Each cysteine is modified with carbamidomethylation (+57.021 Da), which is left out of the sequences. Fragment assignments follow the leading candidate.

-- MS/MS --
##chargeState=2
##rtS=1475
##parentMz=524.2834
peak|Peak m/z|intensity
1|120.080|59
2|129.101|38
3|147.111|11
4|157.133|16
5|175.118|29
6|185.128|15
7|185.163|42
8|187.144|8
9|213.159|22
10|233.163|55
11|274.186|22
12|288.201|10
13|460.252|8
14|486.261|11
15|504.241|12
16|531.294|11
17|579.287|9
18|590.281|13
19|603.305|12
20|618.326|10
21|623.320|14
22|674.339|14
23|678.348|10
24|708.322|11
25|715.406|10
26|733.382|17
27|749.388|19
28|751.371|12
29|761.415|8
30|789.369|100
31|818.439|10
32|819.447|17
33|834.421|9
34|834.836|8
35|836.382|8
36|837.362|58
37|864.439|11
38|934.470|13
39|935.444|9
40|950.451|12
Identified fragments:
175.118 y1 +R
274.186 y2 +V
460.252 y4 +EG
531.294 y5 +A
678.348 y6 +F
749.388 y7 +A
934.470 y9 +GQ
120.080 Imm-F
First choice: LGQAFAEGVR
Posterior probability: 99%
Modifications: none | Precursor mass error: +1.3 ppm | Backbone bonds with an ion: 7 of 9 | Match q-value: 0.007 | Neutral mass: 1046.552 Da

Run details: The protease used was trypsin. The spectra come from Orbitrap Exploris 480, and fragmentation was by HCD.